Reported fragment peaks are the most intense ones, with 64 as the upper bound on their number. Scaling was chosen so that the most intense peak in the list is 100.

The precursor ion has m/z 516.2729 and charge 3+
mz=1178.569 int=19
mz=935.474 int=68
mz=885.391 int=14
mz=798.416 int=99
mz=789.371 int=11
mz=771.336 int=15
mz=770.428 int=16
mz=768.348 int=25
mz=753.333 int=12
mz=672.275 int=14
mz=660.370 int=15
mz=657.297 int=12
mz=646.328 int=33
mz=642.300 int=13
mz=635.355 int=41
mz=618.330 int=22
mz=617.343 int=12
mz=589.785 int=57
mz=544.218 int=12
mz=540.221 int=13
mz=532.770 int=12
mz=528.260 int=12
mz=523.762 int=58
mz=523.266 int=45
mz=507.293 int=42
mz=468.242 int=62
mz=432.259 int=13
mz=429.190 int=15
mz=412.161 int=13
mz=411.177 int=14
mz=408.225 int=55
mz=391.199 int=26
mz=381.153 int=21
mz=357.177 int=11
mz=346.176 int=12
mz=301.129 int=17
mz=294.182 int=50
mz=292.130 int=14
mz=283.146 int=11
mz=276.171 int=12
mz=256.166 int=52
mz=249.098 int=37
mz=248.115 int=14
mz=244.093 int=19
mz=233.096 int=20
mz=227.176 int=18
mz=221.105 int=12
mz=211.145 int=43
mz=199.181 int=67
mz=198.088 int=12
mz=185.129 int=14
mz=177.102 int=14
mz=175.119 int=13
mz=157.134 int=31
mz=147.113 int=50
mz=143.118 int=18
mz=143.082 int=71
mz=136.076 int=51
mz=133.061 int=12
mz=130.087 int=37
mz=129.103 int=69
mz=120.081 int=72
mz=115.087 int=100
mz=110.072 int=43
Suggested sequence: AALLN[Deamidated]QHYQVNFK
How sure: 55%
Runners-up: AALLNQ[Deamidated]HYQVNFK - 45%
Too few site-determining ions to place the modification firmly.
Observed mass: 1545.797 Da
Matched peaks (top candidate): 147.113 (y1 +K), 294.182 (y2 +F), 408.225 (y3 +N), 507.293 (y4 +V), 635.355 (y5 +Q), 798.416 (y6 +Y), 935.474 (y7 +H), 468.242 (y7^2+), 1178.569 (y9 +N[Deamidated]Q), 589.785 (y9^2+), 646.328 (y10^2+ +L), 143.082 (b2 +AA), 256.166 (b3 +L), 129.103 (y1-H2O), 130.087 (y1-NH3), 276.171 (y2-H2O), 391.199 (y3-NH3), 618.330 (y5-NH3), 523.762 (y8-NH3^2+), 115.087 (a2), 157.134 (int. AL-CO), 185.129 (int. AL), 199.181 (int. LL-CO), 227.176 (int. LL), 244.093 (int. N[Deamidated]Q), 292.130 (int. YQ), 301.129 (int. HY), 357.177 (int. LN[Deamidated]Q), 381.153 (int. N[Deamidated]QH), 429.190 (int. QHY), 528.260 (int. HYQV), 544.218 (int. N[Deamidated]QHY), 110.072 (Imm-H), 120.081 (Imm-F), 136.076 (Imm-Y)

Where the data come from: Organism(s): Homo sapiens. Proteolysis was carried out with trypsin. The technique used to fragment the peptides was HCD.